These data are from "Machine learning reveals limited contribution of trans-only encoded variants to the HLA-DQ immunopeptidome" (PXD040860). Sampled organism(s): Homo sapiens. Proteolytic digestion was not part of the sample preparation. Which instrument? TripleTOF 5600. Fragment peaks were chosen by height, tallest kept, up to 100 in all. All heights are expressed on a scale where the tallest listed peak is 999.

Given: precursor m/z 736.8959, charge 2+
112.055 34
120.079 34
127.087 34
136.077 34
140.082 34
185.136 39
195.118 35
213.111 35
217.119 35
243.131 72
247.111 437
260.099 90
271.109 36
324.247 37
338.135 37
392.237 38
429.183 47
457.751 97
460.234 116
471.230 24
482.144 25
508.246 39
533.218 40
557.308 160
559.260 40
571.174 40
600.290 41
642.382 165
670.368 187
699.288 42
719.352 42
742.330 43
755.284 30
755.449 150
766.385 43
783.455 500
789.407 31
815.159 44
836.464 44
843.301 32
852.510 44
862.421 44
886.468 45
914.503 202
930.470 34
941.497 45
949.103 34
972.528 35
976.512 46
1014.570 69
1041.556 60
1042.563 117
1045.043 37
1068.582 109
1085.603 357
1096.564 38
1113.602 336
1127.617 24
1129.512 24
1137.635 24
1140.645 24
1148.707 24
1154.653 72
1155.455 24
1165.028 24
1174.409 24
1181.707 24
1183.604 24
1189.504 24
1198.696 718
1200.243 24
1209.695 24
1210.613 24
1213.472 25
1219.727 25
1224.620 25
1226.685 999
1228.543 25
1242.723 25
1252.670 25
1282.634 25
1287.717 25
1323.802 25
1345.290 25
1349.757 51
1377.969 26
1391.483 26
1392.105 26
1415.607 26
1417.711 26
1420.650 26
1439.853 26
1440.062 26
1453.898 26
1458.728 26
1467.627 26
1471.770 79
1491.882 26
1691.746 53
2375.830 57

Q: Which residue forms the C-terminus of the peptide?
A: It is methionine (M).

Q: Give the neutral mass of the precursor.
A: 1471.777 Da, where the mass equals 2 times (m/z − 1.00728).

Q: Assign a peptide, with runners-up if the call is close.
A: RMATPLLMQALPM
Assignment confidence: very strong, 99%

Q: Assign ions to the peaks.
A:
- 247.111: y2
- 460.234: b4
- 670.368: b6
- 783.455: b7
- 392.237: b7^2+
- 914.503: b8
- 457.751: b8^2+
- 1042.563: b9
- 1113.602: b10
- 557.308: b10^2+
- 1226.685: b11
- 1096.564: b10-NH3
- 642.382: a6
- 1014.570: a9
- 1085.603: a10
- 1198.696: a11

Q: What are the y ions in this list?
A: y2.

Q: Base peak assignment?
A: m/z 1226.685: b11, the first 11 residues (RMATPLLMQAL), charge 1+.

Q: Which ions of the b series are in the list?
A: b4, b6, b7, b8, b9, b10 and b11.